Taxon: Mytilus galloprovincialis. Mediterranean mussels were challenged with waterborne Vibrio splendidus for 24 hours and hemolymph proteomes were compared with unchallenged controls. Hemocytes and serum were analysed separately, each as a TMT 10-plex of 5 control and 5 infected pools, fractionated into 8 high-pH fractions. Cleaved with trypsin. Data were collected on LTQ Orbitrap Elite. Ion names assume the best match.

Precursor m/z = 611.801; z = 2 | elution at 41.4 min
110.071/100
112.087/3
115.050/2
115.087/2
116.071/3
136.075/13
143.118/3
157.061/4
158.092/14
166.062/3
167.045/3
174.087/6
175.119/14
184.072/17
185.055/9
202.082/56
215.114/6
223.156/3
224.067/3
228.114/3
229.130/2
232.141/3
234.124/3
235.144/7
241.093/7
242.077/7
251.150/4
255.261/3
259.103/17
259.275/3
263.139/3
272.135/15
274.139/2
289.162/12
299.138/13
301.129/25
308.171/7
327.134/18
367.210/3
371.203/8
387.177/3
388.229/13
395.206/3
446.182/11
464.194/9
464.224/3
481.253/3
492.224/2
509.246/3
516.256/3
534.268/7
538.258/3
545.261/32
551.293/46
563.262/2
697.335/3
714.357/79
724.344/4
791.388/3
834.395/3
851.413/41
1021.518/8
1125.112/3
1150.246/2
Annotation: y1 = 175.119, y2 = 232.141, y3 = 289.162, y4 = 388.229, y5 = 551.293, y6 = 714.357, y7 = 851.413, y9 = 1021.518, b2 = 202.082, b3 = 259.103, b5 = 509.246, y1-NH3 = 158.092, y2-NH3 = 215.114, y3-NH3 = 272.135, y4-NH3 = 371.203, y5-NH3 = 534.268, y6-NH3 = 697.335, y7-NH3 = 834.395, b2-H2O = 184.072, b2-NH3 = 185.055, b3-H2O = 241.093, b3-NH3 = 242.077, b5-NH3 = 492.224, a2 = 174.087, a5 = 481.253, internal GG = 115.050, internal IH-CO = 223.156, internal YV-CO = 235.144, internal IH = 251.150, internal YV = 263.139, internal YY-CO = 299.138, internal HY = 301.129, internal GIH = 308.171, internal YY = 327.134, internal SGIH = 395.206, internal HYY = 464.194, internal HYYV = 563.262, imm H = 110.071, imm R-NH3 = 112.087, imm Y = 136.075
Best candidate: NSGIHYYVGGR (confidence 99%)
Chemical formula: C54H79N17O16
Calculated monoisotopic mass: 1221.5891 Da
Matched intensity: 85%
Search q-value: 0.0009
Precursor neutral mass: 1221.587 Da